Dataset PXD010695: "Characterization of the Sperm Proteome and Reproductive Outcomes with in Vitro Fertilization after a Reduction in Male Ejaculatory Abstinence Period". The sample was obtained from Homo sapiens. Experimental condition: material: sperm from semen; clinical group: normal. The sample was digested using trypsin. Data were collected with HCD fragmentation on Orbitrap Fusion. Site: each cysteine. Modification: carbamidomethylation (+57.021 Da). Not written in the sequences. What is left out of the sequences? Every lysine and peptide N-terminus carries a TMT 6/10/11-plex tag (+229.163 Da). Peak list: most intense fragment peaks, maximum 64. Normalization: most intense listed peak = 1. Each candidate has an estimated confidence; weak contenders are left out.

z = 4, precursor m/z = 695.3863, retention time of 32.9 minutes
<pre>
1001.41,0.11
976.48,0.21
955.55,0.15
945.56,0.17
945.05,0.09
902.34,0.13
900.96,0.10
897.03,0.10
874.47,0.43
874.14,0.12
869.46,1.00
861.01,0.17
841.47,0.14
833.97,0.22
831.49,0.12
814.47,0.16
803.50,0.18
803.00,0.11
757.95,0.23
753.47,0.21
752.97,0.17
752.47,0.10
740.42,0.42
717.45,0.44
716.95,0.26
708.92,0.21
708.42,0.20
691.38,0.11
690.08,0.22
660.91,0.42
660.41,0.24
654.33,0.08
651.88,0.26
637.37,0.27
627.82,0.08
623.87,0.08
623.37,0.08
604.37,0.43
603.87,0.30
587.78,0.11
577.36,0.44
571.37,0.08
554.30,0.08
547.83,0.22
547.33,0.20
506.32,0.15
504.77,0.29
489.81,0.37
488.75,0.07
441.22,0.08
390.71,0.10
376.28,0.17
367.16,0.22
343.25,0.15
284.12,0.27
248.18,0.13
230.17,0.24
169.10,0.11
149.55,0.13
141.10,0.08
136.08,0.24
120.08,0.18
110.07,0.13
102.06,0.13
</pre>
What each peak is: 102.06 immonium E, 136.08 immonium Y, 230.17 whole tag, 343.25 b1, 376.28 y1, 489.81 y4++, 506.32 b2, 547.33 y5++, 547.83 y5++ M+1, 577.36 b3, 603.87 y6++, 604.37 y6++ M+1, 637.37 y13+++, 660.41 y7++, 716.95 y8++, 717.45 y8++ M+1, 740.42 b4, 752.47 y9++, 752.97 y9++ M+1, 753.47 y9++ M+2, 803.00 y10++, 803.50 y10++ M+1, 841.47 a5, 869.46 b5, 955.55 y13++
Sequences that fit:
#1 LYAYEPADTALLLDNMKK with a sodium ion in place of a proton (+21.982 Da); the site is not settled [90%]
Protein match: Anterior gradient protein 2 homolog (AGR2, O95994)